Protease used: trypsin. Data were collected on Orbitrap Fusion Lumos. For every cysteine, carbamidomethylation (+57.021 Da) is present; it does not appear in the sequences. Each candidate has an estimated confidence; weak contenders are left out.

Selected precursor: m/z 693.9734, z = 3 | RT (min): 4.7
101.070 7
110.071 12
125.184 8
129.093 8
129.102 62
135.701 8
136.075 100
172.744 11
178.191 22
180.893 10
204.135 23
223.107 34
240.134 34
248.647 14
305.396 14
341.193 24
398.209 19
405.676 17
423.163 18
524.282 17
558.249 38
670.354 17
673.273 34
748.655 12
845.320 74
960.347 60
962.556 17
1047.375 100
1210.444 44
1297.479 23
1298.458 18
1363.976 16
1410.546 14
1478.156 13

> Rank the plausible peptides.
1. EKGNIQLSYSDGDDCGHGK (confidence 0.99)

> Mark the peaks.
101.070 = imm. Q, 110.071 = imm. H, 129.102 = y(1)-H2O, 136.075 = imm. Y, 204.135 = y(2), 240.134 = b(2)-H2O, 341.193 = y(3), 398.209 = y(4), 423.163 = y(8)++, 524.282 = b(5)-H2O, 558.249 = y(5), 670.354 = b(6), 673.273 = y(6), 845.320 = y(8), 960.347 = y(9), 1047.375 = y(10), 1210.444 = y(11), 1297.479 = y(12), 1410.546 = y(13)

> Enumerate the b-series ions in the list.
b6.